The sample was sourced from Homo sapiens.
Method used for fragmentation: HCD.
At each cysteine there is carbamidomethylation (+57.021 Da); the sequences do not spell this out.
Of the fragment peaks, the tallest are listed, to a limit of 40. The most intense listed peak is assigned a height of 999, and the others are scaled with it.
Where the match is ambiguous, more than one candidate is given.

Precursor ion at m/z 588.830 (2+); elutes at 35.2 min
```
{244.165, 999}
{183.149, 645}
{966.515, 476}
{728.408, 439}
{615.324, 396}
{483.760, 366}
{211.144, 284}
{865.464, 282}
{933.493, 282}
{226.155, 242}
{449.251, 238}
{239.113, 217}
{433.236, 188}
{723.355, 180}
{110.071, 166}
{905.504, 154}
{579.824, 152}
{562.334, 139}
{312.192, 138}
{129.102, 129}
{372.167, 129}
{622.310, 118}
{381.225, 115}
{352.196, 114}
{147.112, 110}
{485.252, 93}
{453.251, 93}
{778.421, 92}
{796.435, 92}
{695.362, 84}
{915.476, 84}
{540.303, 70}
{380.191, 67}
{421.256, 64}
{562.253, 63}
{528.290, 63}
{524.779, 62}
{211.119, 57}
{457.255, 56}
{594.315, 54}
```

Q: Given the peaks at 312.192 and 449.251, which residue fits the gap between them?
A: Spacing 137.059 -> histidine (H), residue mass 137.059.

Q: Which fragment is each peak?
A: 147.11 (y1); 244.17 (y2); 381.23 (y3); 528.29 (y4); 615.32 (y5); 728.41 (y6); 865.46 (y7); 433.24 (y7(2+)); 966.52 (y8); 483.76 (y8(2+)); 540.30 (y9(2+)); 211.14 (b2); 312.19 (b3); 449.25 (b4); 562.33 (b5); 796.44 (b7); 933.49 (b8); 129.10 (y1-H2O); 226.16 (y2-H2O); 778.42 (b7-H2O); 915.48 (b8-H2O); 183.15 (a2); 421.26 (a4); 905.50 (a8); 579.82 (prec-H2O(2+)); 211.12 (int TH-CO); 239.11 (int TH); 352.20 (int ITH); 372.17 (int SFH); 485.25 (int HISF); 110.07 (immonium H)

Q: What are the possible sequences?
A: PITHISFHPK (99%)